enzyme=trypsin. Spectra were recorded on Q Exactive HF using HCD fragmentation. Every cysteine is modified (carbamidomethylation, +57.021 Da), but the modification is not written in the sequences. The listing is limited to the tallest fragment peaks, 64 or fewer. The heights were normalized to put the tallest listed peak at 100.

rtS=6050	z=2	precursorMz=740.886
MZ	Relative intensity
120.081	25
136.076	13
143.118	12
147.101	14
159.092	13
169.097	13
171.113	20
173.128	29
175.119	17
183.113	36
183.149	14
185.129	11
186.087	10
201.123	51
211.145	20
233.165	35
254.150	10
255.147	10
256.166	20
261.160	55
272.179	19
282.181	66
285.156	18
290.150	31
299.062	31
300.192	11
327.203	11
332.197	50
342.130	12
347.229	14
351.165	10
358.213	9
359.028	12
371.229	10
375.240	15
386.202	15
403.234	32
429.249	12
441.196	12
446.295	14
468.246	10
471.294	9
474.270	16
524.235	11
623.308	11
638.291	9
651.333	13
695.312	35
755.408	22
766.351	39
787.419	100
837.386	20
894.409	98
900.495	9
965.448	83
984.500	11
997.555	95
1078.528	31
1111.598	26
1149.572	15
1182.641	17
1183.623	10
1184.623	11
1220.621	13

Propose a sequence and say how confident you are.
LFAALAGAAGSSGMTR
Reliability: 99%
Runners-up: -

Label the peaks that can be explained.
y10+	894.409
y11+	965.448
b2+	261.160
b3+	332.197
y8+	766.351
a2+	233.165
y7+	695.312
b4+	403.234
y12+	1078.528
int FAA	290.150
F immonium	120.081
int AAL	256.166
y9+	837.386
y1+	175.119
a4+	375.240
y13+	1149.572
int AALA	327.203
y6+	638.291
Further peaks fit a co-eluting peptide: VTVANPLPEDVTVK, 2+, precursor 741.42. Ions: b2+ 201.123, b3+ 300.192, y3+ 347.229, b4+ 371.229, y4+ 446.295, y7+ 787.419, y9+ 997.555, y10+ 1111.598, y11+ 1182.641